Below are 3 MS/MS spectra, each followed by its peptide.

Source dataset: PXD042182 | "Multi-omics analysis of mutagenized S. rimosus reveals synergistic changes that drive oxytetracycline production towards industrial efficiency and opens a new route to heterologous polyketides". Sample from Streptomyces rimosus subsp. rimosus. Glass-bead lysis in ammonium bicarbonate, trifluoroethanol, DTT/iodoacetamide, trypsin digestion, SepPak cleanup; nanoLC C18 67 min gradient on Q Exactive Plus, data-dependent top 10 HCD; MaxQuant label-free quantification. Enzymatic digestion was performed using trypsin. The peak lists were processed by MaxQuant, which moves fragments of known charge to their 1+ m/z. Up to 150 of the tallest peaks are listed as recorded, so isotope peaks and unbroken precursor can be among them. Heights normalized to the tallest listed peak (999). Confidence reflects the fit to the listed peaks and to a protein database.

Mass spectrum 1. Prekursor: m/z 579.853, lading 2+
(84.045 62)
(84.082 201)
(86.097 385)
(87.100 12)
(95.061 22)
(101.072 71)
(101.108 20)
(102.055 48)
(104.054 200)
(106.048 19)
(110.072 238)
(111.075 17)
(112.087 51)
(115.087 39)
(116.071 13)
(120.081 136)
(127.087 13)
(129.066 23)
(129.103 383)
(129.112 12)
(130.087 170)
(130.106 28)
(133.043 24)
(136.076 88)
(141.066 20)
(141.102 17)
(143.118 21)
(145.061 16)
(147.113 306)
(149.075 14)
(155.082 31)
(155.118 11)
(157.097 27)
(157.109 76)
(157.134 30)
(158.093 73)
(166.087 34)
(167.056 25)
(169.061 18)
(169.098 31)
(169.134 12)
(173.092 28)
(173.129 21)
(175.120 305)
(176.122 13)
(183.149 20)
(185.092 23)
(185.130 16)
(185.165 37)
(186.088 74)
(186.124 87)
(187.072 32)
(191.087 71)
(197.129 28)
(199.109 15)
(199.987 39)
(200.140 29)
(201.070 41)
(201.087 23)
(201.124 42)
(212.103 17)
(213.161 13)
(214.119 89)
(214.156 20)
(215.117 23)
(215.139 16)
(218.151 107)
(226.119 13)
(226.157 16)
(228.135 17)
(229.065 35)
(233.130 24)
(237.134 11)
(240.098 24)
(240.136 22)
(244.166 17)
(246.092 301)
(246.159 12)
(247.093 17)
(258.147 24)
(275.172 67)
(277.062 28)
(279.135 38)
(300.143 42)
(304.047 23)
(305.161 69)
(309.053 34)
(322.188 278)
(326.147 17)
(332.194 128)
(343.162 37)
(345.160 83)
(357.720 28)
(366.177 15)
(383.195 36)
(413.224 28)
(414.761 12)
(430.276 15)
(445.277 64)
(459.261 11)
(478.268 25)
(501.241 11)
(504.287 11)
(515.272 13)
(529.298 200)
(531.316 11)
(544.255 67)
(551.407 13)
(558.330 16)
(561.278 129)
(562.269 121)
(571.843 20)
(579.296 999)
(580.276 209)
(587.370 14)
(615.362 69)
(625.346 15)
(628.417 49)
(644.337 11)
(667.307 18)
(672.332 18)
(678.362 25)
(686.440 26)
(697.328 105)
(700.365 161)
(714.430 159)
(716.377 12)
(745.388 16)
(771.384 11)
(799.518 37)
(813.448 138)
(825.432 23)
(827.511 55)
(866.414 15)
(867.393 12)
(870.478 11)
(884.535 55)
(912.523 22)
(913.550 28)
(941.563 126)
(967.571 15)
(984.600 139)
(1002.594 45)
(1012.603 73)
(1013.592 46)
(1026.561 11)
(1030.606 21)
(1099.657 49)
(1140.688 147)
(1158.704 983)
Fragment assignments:
147.11	y1
218.15	y2
275.17	y3
332.19	y4
445.28	y5
1002.59	y10
615.36	b5
714.43	b6
357.72	b6^2
827.51	b7
884.54	b8
941.56	b9
1012.60	b10
129.10	y1-H2O
130.09	y1-NH3
200.14	y2-H2O
201.12	y2-NH3
258.15	y3-NH3
237.13	b2-NH3
129.11	a1
587.37	a5
686.44	a6
799.52	a7
984.60	a10
1158.70	parent
186.09	internal GGA
228.14	internal LGG
459.26	internal PYVV
558.33	internal PYVVV
84.08	imm K-NH3
86.10	imm L/I
101.11	imm K
112.09	imm R-NH3
136.08	imm Y
87.10	imm L/I+i
130.11	y1-H2O+i
Top candidate: RPYVVVLGGAK, probability 99%
Protein: Phosphoglycerate kinase (pgk, A0ABY3ZB14)
Protein positions: 192-202

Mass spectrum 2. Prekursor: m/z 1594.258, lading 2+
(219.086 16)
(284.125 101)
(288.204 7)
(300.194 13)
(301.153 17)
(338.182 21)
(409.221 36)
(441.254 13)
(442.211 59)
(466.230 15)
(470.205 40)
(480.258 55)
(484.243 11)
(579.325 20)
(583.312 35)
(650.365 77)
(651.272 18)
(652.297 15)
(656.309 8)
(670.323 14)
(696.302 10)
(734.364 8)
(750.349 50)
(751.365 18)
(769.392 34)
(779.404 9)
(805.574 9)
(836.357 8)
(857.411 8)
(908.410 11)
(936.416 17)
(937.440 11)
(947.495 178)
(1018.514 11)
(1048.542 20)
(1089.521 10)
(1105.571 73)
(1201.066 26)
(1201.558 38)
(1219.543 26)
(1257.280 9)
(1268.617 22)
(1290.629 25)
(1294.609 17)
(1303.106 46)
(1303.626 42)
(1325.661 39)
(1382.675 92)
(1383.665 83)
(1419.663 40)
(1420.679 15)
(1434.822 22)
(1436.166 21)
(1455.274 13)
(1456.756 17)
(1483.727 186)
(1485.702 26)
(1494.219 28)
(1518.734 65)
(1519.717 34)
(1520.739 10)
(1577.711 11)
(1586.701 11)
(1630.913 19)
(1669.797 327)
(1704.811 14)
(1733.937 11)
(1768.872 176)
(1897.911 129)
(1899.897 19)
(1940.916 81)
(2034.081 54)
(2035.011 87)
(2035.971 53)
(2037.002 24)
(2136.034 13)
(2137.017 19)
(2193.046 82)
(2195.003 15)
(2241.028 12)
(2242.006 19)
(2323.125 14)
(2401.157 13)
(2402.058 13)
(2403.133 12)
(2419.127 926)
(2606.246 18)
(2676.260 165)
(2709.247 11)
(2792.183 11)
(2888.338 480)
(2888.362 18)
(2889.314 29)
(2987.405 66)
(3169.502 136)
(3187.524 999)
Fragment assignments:
338.18	y2
409.22	y3
480.26	y4
579.33	y5
650.37	y6
779.40	y7
947.50	y9
1048.54	y10
1105.57	y11
1268.62	y12
1325.66	y13
1382.68	y14
1483.73	y15
1669.80	y16
1768.87	y17
1897.91	y18
2136.03	y20
2193.05	y21
2419.13	y23
1303.11	y24^2
2676.26	y25
2888.34	y27
2987.41	y28
1494.22	y28^2
300.19	b3
583.31	b6
769.39	b7
1290.63	b12
1419.66	b13
1518.73	b14
1704.81	b15
2241.03	b21
2401.16	y23-H2O
1201.07	y23-H2O^2
1294.61	y24-NH3^2
1436.17	y27-NH3^2
1485.70	y28-NH3^2
3187.52	parent
284.13	internal PDA
470.21	internal PDAW
651.27	internal PEGTHE
696.30	internal PDAWPE
1201.56	y23-H2O^2+i
Top candidate: SIVPDAWPEGTHEVWTGGYGTPAEAVAAYR, probability 99%
Protein: Leucine--tRNA ligase (leuS, A0ABY3Z6D1)
Protein positions: 343-372

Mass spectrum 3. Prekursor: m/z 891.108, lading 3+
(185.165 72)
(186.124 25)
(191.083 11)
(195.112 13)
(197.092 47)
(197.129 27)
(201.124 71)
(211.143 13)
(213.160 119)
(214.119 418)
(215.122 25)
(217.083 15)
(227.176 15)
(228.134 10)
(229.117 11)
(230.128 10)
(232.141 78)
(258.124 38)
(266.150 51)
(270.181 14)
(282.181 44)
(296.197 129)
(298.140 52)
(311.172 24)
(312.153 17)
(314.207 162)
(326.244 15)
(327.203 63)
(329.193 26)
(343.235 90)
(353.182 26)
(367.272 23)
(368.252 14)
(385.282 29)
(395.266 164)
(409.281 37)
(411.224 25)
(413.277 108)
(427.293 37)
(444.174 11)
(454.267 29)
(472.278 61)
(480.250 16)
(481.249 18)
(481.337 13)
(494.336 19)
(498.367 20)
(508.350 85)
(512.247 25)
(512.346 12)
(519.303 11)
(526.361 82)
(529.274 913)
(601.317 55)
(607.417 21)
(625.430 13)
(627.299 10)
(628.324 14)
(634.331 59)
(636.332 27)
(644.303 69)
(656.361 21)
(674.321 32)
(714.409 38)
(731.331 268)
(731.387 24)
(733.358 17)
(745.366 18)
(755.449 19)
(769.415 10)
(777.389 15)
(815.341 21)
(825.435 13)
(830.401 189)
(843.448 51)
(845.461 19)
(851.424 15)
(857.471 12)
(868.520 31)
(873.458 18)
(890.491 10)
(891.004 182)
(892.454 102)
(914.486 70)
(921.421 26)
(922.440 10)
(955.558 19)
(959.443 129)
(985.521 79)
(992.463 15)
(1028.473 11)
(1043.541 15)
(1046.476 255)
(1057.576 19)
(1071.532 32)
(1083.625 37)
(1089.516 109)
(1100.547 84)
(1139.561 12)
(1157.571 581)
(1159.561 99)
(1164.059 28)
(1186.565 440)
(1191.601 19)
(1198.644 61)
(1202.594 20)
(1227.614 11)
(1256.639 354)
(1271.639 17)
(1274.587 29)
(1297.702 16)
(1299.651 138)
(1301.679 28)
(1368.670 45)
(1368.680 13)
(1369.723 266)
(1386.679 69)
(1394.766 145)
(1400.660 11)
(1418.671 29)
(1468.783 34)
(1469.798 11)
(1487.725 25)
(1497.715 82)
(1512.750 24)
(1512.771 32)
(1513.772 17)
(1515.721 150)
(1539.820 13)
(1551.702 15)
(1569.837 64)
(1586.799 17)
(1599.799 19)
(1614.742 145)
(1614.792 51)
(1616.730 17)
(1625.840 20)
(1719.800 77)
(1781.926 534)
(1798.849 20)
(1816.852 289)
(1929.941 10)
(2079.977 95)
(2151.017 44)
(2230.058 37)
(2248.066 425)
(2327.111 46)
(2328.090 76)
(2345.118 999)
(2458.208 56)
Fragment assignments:
232.14	y2
529.27	y5
644.30	y6
731.33	y7
830.40	y8
959.44	y9
1046.48	y10
1159.56	y11
1274.59	y12
1614.74	y15
2079.98	y19
2151.02	y20
2248.07	y21
2345.12	y22
2458.21	y23
214.12	b2
327.20	b3
1057.58	b10
1512.75	b14
1625.84	b15
512.25	y5-NH3
1028.47	y10-H2O
2230.06	y21-H2O
2327.11	y22-H2O
2328.09	y22-NH3
1164.06	y22-H2O^2
197.09	b2-NH3
186.12	a2
195.11	internal PP
201.12	internal LS
211.14	internal LP
217.08	internal SE
228.13	internal NL
229.12	internal DL
266.15	internal PPA
298.14	internal PAE
519.30	internal PPAPR
634.33	internal PAPRPD
215.12	b2+i
Top candidate: VNLPPAPRPDGPWDLSEVSDPAEGR, probability 99%
Protein: DUF3710 domain-containing protein (SRIMR7_09885, A0ABY3YWY0)
Protein positions: 41-65